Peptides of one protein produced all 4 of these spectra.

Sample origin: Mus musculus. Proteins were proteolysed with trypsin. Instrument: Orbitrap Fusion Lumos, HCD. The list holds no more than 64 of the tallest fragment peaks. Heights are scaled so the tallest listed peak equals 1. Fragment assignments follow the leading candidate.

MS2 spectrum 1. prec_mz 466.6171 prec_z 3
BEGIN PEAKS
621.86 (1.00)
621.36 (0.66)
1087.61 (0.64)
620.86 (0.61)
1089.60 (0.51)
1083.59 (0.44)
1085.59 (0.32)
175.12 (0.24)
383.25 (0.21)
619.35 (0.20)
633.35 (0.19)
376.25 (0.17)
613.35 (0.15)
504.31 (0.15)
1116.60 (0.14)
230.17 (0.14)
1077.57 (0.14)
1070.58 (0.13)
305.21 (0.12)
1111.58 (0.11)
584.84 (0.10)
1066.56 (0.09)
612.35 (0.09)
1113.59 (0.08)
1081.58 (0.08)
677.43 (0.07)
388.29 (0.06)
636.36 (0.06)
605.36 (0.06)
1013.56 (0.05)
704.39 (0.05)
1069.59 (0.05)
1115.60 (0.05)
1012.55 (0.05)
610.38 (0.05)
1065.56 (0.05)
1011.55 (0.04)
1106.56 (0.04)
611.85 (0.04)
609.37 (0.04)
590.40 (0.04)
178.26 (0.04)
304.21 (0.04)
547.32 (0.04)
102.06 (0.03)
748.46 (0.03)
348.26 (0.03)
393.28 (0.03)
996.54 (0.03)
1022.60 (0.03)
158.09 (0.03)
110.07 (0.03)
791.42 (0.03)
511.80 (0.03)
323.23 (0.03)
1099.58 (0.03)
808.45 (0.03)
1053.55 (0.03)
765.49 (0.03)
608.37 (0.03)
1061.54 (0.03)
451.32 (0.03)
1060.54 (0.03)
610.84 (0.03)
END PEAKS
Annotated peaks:
175.12,y1
383.25,y4^2+
633.35,b3
376.25,b1
504.31,b2
305.21,whole tag
677.43,y3-17
605.36,a3
704.39,b4
590.40,y2-17
304.21,y2^2+
102.06,imm E
748.46,y4-17
348.26,a1
1022.60,y6
158.09,y1-17
791.42,b5
511.80,y6^2+
765.49,y4
Proposed peptide: [TMTpro]-AQEASK[TMTpro]R
Confidence: confident, 99%

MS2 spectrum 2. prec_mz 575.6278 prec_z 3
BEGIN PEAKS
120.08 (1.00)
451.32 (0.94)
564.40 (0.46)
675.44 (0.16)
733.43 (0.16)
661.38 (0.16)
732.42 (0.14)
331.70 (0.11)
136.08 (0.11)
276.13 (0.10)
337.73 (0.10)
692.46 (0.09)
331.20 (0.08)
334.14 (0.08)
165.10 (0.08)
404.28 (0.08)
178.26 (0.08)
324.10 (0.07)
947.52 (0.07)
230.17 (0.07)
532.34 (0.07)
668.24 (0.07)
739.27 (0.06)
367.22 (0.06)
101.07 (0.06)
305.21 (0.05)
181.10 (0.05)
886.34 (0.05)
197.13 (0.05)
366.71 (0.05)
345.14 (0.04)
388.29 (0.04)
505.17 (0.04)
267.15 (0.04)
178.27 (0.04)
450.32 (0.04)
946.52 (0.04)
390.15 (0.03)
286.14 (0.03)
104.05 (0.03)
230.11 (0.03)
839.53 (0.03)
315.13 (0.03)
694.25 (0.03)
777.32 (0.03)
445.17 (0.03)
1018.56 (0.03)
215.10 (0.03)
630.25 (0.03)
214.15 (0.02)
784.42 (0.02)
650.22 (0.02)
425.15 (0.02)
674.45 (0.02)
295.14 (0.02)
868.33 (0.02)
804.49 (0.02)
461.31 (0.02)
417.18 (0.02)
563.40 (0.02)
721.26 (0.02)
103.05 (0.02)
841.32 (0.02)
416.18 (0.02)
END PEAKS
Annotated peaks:
120.08,imm F
451.32,y1
564.40,y2
675.44,y3-17
136.08,imm Y
276.13,int. FQ
692.46,y3
334.14,int. DAF
324.10,b2
668.24,b5
739.27,b6
101.07,imm Q
305.21,whole tag
886.34,b7
345.14,int. TQD
505.17,int. C[Carbamidomethyl]TQD
267.15,int. FF-28
390.15,int. C[Carbamidomethyl]TQ
230.11,int. TQ
839.53,y4
315.13,int. QDA
650.22,b5-18
425.15,b3
295.14,int. FF
868.33,b7-18
721.26,b6-18
416.18,int. TQDA
Proposed peptide: YC[Carbamidomethyl]TQDAFFQIK[TMTpro]
Confidence: confident, 99%

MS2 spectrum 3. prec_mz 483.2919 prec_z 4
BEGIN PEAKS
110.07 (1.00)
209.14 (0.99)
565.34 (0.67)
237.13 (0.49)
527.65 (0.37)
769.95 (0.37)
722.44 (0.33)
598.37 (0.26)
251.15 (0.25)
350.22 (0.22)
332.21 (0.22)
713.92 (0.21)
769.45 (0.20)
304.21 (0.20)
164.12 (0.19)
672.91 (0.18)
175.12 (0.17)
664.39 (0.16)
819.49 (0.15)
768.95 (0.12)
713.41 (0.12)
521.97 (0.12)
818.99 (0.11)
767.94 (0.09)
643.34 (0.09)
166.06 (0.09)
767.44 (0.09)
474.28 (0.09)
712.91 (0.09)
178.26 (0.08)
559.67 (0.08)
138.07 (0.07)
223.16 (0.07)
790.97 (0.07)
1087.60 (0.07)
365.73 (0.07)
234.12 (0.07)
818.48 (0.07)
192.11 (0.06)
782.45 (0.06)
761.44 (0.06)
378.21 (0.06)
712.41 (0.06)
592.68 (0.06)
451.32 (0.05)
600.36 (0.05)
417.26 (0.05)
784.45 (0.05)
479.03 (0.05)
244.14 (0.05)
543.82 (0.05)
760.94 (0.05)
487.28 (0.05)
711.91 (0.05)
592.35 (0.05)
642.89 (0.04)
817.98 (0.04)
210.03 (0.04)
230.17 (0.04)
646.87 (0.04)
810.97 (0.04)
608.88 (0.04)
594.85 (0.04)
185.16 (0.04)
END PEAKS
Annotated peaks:
110.07,imm H
209.14,a2
565.34,y11^3+
237.13,b2
527.65,y10^3+
722.44,y9^2+
598.37,y12^3+
251.15,int. LH
350.22,b3
332.21,b3-18
713.92,y9-17^2+
304.21,y2^2+
672.91,y8^2+
175.12,y1
664.39,y8-17^2+
223.16,int. LH-28
790.97,y10^2+
782.45,y10-17^2+
600.36,y7-17^2+
417.26,y4^2+
479.03,prec-17^4+
244.14,b4^2+
543.82,y6-17^2+
487.28,b4
608.88,y7^2+
Proposed peptide: HVLHVQLNRPEK[TMTpro]R
Confidence: confident, 99%

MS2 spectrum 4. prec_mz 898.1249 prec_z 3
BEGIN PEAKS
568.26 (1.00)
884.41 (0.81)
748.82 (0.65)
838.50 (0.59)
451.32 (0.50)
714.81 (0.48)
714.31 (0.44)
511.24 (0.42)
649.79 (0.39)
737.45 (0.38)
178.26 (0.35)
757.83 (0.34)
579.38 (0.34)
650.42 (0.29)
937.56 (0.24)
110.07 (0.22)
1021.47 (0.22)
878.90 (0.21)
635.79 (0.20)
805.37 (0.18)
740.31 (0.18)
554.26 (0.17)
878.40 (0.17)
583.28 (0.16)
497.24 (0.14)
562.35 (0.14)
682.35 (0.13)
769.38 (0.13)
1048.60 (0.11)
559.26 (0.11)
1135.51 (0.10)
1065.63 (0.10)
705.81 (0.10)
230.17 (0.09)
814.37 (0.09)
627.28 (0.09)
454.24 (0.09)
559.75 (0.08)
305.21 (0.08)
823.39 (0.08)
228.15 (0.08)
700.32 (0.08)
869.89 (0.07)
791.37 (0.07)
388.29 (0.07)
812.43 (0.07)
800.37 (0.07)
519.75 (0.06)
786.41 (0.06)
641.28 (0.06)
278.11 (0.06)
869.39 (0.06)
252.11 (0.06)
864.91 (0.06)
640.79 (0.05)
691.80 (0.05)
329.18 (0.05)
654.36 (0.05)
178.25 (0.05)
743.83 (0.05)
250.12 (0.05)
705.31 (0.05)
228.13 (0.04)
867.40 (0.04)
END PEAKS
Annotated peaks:
568.26,b10^2+
884.41,b8
748.82,b13-18^2+
838.50,y5
451.32,y1
714.81,b12^2+ iso1
714.31,b12^2+
511.24,b9^2+
649.79,b11^2+
737.45,y4
757.83,b13^2+
579.38,y2
650.42,y3
937.56,y6
110.07,imm H
1021.47,b9
878.90,b15^2+ iso1
805.37,b14-18^2+
878.40,b15^2+
583.28,b5
562.35,y2-17
682.35,b6
769.38,b7
1048.60,y7-17
559.26,b10-18^2+
1135.51,b10
1065.63,y7
705.81,b12-17^2+
814.37,b14^2+
454.24,b4
305.21,whole tag
228.15,b2
869.89,b15-17^2+
641.28,b11-17^2+
278.11,int. NY
869.39,b15-18^2+
252.11,int. HN
640.79,b11-18^2+
329.18,int. SIQ
654.36,a6
250.12,int. NY-28
705.31,b12-18^2+
228.13,int. QV
Proposed peptide: RAPEEVSDHNYESIQVTSAQK[TMTpro]
Confidence: confident, 99%

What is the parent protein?
Delta(3,5)-Delta(2,4)-dienoyl-CoA isomerase, mitochondrial (Ech1, O35459).

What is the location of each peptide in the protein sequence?
AQEASKR (38-44), RAPEEVSDHNYESIQVTSAQK (44-64), HVLHVQLNRPEKR (65-77), YCTQDAFFQIK (185-195).

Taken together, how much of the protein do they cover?
16% coverage, from 51 of 327 residues.